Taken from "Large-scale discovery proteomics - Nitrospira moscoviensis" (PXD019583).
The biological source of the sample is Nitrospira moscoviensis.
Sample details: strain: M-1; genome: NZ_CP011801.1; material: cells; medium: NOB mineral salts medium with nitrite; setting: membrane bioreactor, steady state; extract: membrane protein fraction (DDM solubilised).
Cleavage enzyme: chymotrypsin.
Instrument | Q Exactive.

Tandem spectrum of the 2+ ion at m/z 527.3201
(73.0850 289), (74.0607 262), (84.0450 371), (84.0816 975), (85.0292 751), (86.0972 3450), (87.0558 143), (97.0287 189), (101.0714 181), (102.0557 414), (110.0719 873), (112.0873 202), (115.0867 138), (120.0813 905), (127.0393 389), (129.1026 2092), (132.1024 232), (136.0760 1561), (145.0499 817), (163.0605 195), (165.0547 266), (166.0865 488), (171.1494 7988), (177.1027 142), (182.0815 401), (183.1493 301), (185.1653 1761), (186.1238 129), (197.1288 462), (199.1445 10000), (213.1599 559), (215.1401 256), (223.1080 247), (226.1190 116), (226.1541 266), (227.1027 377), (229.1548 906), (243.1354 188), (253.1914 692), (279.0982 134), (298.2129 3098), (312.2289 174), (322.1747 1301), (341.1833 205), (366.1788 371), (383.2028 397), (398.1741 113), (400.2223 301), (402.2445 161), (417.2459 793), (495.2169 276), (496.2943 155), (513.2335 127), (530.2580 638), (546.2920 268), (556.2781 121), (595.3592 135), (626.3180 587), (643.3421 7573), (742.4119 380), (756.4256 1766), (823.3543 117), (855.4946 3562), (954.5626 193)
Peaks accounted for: 84.05 (imm(E-H2O)), 86.10 (imm(L/I)), 102.06 (imm(E)), 112.09 (imm(R-NH3)), 132.10 (y1), 171.15 (a2), 185.17 (internal VI-CO), 199.14 (b2), 213.16 (internal VI), 227.10 (internal PE), 243.14 (y2-H2O), 298.21 (b3), 312.23 (internal VVI), 322.17 (y5^2), 383.20 (internal PER), 400.22 (y3-NH3), 417.25 (y3), 546.29 (y4), 626.32 (y5-NH3), 643.34 (y5), 756.43 (y6), 855.49 (y7), 954.56 (y8)
Candidates: {"VVVIPEREL": 0.99}
Chemical formula: C48H84N12O14 | Error: +2.5 ppm | Share of listed intensity explained: 72% | From protein: Large ribosomal subunit protein uL4 (rplD, A0A0K2G9L7) | Protein positions: 191-199 | Organism: Nitrospira moscoviensis | Neutral mass: 1052.626 Da | Termini: one end was not made by the enzyme | Residues the ladder does not order: R7-E8